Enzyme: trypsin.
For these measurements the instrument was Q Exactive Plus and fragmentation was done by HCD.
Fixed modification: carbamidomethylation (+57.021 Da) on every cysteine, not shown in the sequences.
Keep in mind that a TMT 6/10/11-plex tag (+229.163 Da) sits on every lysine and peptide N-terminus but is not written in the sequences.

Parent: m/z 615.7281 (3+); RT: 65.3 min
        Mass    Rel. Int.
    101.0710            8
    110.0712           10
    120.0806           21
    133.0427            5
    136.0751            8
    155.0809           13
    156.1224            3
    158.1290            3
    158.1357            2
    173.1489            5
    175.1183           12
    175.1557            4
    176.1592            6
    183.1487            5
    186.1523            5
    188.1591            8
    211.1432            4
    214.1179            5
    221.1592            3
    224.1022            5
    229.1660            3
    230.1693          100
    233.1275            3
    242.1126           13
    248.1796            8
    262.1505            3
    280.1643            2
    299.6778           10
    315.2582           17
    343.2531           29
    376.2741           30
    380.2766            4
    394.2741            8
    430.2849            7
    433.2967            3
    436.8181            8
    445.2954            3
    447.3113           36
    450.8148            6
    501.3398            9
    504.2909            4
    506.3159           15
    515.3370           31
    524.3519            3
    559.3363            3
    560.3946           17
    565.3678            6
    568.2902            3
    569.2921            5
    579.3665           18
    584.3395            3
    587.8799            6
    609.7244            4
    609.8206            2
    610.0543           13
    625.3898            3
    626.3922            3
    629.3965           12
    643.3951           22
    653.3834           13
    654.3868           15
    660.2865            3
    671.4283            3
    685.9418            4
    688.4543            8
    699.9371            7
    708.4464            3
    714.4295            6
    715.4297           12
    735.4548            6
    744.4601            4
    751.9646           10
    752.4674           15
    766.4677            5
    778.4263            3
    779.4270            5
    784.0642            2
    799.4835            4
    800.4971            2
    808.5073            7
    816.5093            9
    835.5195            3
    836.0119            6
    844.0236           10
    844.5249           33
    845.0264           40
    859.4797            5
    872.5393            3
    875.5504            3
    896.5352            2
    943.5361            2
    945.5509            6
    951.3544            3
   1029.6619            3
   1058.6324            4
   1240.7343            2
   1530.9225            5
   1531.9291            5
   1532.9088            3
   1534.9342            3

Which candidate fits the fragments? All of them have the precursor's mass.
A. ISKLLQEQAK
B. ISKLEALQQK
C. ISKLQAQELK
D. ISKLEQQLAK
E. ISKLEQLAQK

D

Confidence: firm, 99%
Annotated peaks: immonium Q = 101.0710; intact tag = 230.1693; a1 = 315.2582; b1 = 343.2531; y1 = 376.2741; b3++ = 394.2741; b2 = 430.2849; y2 = 447.3113; b4++ = 450.8148; b5++ = 515.3370; y3 = 560.3946; b6++ = 579.3665; precursor-H2O+++ = 609.7244; precursor-NH3+++ = 610.0543; b7++ = 643.3951; y4-NH3 = 671.4283; y4 = 688.4543; b8++ = 699.9371; y8++ = 708.4464; b9++ = 735.4548; y9++ = 751.9646; y9++ isotope = 752.4674; y5-NH3 = 799.4835; y5 = 816.5093; y6 = 945.5509; b5 = 1029.6619; y7 = 1058.6324